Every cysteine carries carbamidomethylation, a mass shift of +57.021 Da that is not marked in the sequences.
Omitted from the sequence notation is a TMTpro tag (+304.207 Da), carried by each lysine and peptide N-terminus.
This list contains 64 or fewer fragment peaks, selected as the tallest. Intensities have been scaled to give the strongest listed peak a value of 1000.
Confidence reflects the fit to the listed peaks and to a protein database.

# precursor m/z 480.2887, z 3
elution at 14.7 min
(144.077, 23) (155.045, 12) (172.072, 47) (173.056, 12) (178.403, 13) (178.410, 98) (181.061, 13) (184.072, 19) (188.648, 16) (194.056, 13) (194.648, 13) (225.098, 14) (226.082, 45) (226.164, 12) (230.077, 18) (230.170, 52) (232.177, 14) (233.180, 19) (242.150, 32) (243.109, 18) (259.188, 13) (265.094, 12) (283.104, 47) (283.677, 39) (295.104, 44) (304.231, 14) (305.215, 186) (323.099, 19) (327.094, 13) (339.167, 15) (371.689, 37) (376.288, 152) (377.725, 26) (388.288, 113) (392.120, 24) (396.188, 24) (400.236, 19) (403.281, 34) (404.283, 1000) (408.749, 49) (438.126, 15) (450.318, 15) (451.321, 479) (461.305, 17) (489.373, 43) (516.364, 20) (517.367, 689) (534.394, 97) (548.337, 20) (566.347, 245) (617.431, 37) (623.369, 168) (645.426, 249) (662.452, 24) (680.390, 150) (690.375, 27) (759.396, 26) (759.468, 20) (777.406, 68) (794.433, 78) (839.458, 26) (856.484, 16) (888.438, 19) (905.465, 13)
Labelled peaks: y1 451.321, y1++ 226.164, y2 566.347, y2++ 283.677, y3 623.369, y4 680.390, y5 794.433, b1 404.283, b2 517.367, b3 645.426, b4 759.468, y2-H2O 548.337, y5-NH3 777.406, y6-NH3 905.465, b6-NH3 856.484, a1 376.288, a2 489.373, a3 617.431, NG-CO internal 144.077, NG internal 172.072, GD internal 173.056, GGD internal 230.077, LQ internal 242.150, QN internal 243.109, intact tag 305.215
Sequence: VLQNGGDK
Confidence in the match: 99%
Mass error: +0.4 ppm; Share of listed intensity explained: 77%; Bond coverage: 7 of 7; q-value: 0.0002; From protein: Stearoyl-CoA desaturase (SCD, O00767); Protein positions: 27-34; Organism: Homo sapiens; Order not fixed by the main ion series: none

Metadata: This sample is of Homo sapiens origin. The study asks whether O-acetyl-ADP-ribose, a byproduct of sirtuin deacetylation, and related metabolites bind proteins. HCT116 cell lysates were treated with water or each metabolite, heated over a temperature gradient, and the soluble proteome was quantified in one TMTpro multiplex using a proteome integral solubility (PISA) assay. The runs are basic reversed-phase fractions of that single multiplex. Sample details: strain: HCT116; material: cell lysate; extract: soluble fraction after 48-58 °C heat gradient; multiplexed treatments: water control, O-acetyl-ADP-ribose, ADP-ribose, nicotinamide, NAD, AMP (1 mM each). Cleaved with trypsin. Run on Orbitrap Fusion Lumos, fragmented with HCD.